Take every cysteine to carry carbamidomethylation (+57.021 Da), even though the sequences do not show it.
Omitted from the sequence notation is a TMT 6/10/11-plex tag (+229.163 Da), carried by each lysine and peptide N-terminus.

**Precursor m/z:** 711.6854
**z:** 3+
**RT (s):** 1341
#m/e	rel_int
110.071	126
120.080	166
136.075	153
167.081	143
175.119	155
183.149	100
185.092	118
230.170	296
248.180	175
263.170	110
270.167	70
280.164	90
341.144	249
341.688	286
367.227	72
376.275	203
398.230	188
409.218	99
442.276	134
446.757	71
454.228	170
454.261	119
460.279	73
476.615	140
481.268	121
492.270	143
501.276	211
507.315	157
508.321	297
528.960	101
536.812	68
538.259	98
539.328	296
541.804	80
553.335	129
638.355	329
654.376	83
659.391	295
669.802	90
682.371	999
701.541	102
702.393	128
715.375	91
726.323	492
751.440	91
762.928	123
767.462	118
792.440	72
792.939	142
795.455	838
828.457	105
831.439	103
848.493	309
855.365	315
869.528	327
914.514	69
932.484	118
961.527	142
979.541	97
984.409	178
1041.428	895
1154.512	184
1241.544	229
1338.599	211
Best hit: HSVELPSLGEEGMEYAR
Posterior probability: 0.99
Competing matches: nothing close
Theoretical neutral mass: 2132.0411 Da | Share of listed intensity explained: 55% | Backbone bonds with an ion: 13 of 16 | Neutral mass: 2132.034 Da | Residues the ladder does not order: V3-E4, G12-M13, Y15-A16
Peaks accounted for: b4 682.371 | y9 1041.428 | b5 795.455 | y6 726.323 | y7 855.365 | cleaved tag 230.170 | b4++ 341.688 | y11 1241.544 | y12 1338.599 | b5++ 398.230 | y10 1154.512 | y8 984.409 | y1 175.119 | imm(Y) 136.075 | PS-H2O internal 167.081 | b7-H2O 961.527 | imm(H) 110.071 | b7-H2O++ 481.268 | b2 454.261 | PS internal 185.092 | a5 767.462 | y3 409.218 | y4 538.259 | b7 979.541 | y12++ 669.802 | a4 654.376 | b1 367.227 | b6++ 446.757

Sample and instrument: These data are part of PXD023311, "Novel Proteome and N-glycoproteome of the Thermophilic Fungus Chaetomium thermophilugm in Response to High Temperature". Derived from Thermochaetoides thermophila. Experimental condition: strain: CGMCC 3.17990; material: mycelium; medium: CCM medium; time: 3 days growth; temperature: 30, 50 and 55 °C mixed in one TMT set; fraction: 7. Cleavage enzyme: trypsin. Spectra were recorded on Q Exactive Plus using HCD fragmentation.